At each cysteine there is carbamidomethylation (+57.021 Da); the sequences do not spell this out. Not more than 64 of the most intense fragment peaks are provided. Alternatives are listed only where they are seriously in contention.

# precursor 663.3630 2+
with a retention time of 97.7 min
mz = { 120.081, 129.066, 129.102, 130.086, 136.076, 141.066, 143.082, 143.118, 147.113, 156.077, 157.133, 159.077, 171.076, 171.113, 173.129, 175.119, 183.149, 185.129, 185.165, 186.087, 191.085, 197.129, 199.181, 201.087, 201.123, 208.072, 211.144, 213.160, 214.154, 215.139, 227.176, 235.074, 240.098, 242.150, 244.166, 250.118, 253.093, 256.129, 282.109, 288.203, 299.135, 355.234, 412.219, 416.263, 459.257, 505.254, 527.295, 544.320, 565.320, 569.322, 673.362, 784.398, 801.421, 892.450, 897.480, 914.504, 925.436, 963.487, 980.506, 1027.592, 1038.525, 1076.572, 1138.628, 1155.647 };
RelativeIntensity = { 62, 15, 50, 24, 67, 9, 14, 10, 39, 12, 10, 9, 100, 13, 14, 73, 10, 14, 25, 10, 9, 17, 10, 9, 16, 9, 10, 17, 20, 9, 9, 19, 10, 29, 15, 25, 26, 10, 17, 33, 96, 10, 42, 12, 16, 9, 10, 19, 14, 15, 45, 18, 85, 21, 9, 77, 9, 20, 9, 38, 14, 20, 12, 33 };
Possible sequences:
- [Acetyl]-QQLLQEQQLR: 0.90
PTMs: acetylation on the N-terminus
Mass error: +1.2 ppm
Intensity explained: 56%
Bonds covered: 9 of 9
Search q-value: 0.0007
From protein: Mitogen-activated protein kinase kinase kinase kinase 4 (MAP4K4, O95819)
Position in protein: 373-382
Taxon: Homo sapiens
Precursor neutral mass: 1324.711 Da
Order taken from the database: none
Peaks accounted for: 143.082 [a1], 171.076 [b1], 175.119 [y1], 199.181 [internal-LL-CO], 214.154 [internal-QL-CO], 227.176 [internal-LL], 242.150 [internal-QL], 282.109 [b2-NH3], 288.203 [y2], 299.135 [b2], 355.234 [internal-QLL], 412.219 [b3], 416.263 [y3], 527.295 [y4-NH3], 544.320 [y4], 569.322 [y9-H2O^2], 673.362 [y5], 784.398 [y6-NH3], 801.421 [y6], 892.450 [b7-H2O], 897.480 [y7-NH3], 914.504 [y7], 1027.592 [y8], 1038.525 [b8], 1138.628 [y9-NH3], 1155.647 [y9]

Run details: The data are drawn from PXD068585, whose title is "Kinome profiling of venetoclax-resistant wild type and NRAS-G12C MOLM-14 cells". The sample was sourced from Homo sapiens. The sample: strain: MOLM-14; material: cells; genotype: NRAS G12C; extract: multiplexed kinase inhibitor bead enrichment. The proteins underwent trypsin digestion. Spectra were acquired by HCD fragmentation; the instrument was Q Exactive HF.